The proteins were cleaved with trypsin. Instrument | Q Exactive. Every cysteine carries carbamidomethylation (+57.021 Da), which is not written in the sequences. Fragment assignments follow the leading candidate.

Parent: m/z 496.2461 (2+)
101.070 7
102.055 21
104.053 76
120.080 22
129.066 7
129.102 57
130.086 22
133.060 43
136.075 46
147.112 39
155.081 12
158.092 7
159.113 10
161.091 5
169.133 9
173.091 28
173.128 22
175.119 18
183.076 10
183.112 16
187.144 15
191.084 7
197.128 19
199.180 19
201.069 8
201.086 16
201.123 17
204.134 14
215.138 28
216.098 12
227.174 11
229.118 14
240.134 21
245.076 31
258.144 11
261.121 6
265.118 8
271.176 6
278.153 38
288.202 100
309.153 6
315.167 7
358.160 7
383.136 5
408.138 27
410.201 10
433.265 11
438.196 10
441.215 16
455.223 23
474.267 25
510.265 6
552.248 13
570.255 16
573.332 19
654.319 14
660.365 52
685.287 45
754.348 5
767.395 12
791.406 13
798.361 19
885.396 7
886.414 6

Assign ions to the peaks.
175.119 [y1 +R], 288.202 [y2 +L], 474.267 [y4 +AD], 573.332 [y5 +V], 660.365 [y6 +S], 791.406 [y7 +M], 201.086 [b2 +EA], 158.092 [y1-NH3], 271.176 [y2-NH3], 183.076 [b2-H2O], 102.055 [a1], 173.091 [a2], 104.053 [immonium M]

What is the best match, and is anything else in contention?
EAMSVADLR
Confidence: 99%
Another precursor seems to contribute: EKTNMSLDEYMK (3+), giving 147.112 [y1], 258.144 [b2], 278.153 [y2], 441.215 [y3], 570.255 [y4], 685.287 [y5], 885.396 [y7]